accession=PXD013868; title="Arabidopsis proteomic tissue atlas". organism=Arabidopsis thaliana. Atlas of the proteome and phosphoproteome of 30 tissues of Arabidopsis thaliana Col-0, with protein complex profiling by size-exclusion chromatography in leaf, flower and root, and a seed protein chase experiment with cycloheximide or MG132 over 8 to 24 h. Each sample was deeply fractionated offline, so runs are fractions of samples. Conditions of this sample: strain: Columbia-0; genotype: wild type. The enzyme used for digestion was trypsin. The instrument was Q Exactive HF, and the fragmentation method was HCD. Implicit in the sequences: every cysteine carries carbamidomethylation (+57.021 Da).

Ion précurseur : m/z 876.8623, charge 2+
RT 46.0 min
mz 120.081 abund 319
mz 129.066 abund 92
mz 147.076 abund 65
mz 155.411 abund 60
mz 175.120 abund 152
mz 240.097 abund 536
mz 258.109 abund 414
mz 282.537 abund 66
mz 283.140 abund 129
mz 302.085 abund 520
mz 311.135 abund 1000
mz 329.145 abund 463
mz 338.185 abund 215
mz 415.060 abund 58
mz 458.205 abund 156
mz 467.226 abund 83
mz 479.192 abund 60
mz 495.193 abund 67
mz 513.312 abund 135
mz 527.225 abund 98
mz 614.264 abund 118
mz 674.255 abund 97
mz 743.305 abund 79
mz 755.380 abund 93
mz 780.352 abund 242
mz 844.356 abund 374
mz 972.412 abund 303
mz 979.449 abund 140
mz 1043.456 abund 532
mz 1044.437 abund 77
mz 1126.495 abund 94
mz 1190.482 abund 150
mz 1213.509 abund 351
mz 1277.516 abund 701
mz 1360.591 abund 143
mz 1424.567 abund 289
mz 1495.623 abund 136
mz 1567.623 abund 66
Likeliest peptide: EQAFSM(ox)AQTEM(ox)EYR
Confidence in the match: 99%
Molecular formula: C72H109N19O28S2
Share of listed intensity explained: 75%
Backbone bonds with an ion: 12 of 13
Source protein: Mitochondrial import inner membrane translocase subunit TIM10 (TIM10, Q9ZW33)
Residues: 12-25
Protein's organism: Arabidopsis thaliana
Measured neutral mass: 1751.710 Da
Order not fixed by the main ion series: E1-Q2
Peak assignments:
immonium F	120.081
y1+	175.120
b2-H2O+	240.097
b2+	258.109
b3-H2O+	311.135
b3+	329.145
y2+	338.185
b4-H2O+	458.205
y3+	467.226
y4+	614.264
y5+	743.305
y6-CH4SO+	780.352
y6+	844.356
y7+	972.412
y8-CH4SO+	979.449
y8+	1043.456
y9+	1190.482
y10+	1277.516
y11-CH4SO+	1360.591
y11+	1424.567
y12+	1495.623